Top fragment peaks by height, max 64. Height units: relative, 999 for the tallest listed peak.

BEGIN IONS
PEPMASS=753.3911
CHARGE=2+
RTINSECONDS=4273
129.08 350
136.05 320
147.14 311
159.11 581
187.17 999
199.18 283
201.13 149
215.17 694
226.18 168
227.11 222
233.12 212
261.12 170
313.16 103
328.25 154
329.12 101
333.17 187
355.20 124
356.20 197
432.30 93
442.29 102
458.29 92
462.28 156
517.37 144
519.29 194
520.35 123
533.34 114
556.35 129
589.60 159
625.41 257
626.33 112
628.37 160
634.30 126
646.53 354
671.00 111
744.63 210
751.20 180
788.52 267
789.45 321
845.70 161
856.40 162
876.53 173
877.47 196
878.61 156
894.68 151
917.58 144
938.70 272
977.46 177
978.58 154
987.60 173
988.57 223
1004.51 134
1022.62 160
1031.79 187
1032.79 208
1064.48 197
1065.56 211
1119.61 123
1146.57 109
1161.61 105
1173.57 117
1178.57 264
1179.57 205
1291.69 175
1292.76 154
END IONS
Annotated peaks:
m/z 147.14: y1
m/z 333.17: y2
m/z 519.29: y3
m/z 634.30: y4
m/z 876.53: y6
m/z 977.46: y7
m/z 1064.48: y8
m/z 1178.57: y9
m/z 1291.69: y10
m/z 646.53: y10++
m/z 215.17: b2
m/z 328.25: b3
m/z 442.29: b4
m/z 987.60: b9
m/z 1173.57: b10
m/z 129.08: y1-H2O
m/z 187.17: a2
m/z 744.63: p-H2O++
m/z 159.11: W immonium
m/z 1179.57: y9 13C
m/z 1292.76: y10 13C
Possible identities:
- TLLNSTNKDWWK | 99%
PTMs: none
Precursor mass error: +0.1 ppm
Explained intensity: 45%
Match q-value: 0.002
Source protein: Spectrin alpha chain, non-erythrocytic 1 (Sptan1, P16546)
Taxon: Mus musculus
Measured neutral mass: 1504.768 Da
Specificity: one end was not made by the enzyme
Order taken from the database: T1-L2, N7-K8

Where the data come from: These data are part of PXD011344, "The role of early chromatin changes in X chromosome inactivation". Species sampled: Mus musculus. The enzyme used for digestion was trypsin. The mass spectrometer used was Orbitrap Fusion, with HCD as the fragmentation method. Fragment m/z values are accurate only to about 0.5.